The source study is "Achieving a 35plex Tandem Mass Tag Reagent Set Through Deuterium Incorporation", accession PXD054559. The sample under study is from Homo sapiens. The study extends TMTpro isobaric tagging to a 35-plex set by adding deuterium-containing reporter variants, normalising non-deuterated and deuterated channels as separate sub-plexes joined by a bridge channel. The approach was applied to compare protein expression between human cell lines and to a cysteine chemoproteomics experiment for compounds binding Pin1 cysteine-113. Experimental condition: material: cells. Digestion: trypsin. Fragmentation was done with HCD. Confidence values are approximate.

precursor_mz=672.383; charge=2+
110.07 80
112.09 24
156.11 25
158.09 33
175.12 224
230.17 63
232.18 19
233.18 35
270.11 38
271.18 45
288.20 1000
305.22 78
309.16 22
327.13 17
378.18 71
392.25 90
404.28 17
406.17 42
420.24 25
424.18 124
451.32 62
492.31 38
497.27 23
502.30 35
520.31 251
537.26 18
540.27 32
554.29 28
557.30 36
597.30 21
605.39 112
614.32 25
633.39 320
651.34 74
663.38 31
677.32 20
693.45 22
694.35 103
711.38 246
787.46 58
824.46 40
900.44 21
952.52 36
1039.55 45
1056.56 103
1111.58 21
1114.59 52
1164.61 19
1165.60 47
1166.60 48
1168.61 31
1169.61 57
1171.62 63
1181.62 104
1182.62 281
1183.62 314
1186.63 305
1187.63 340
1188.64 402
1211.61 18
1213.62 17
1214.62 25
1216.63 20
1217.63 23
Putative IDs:
  (+304.21)-SQLPGPGDLR (confidence 0.99)
Calculated monoisotopic mass: 1342.7530 Da
Bonds covered: 7 of 9
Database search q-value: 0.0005
Neutral mass: 1342.751 Da
What each peak is:
175.12  y1
288.20  y2
557.30  y5
614.32  y6
711.38  y7
824.46  y8
952.52  y9
392.25  b1
520.31  b2
633.39  b3
787.46  b5
1056.56  b8
158.09  y1-17
271.18  y2-17
540.27  y5-17
597.30  y6-17
694.35  y7-17
502.30  b2-18
1039.55  b8-17
492.31  a2
605.39  a3
663.38  p-18^2
270.11  internal-PGD
309.16  internal-PGPG
327.13  internal-GPGD
424.18  internal-PGPGD
537.26  internal-PGPGDL
112.09  imm R-17
305.22  whole tag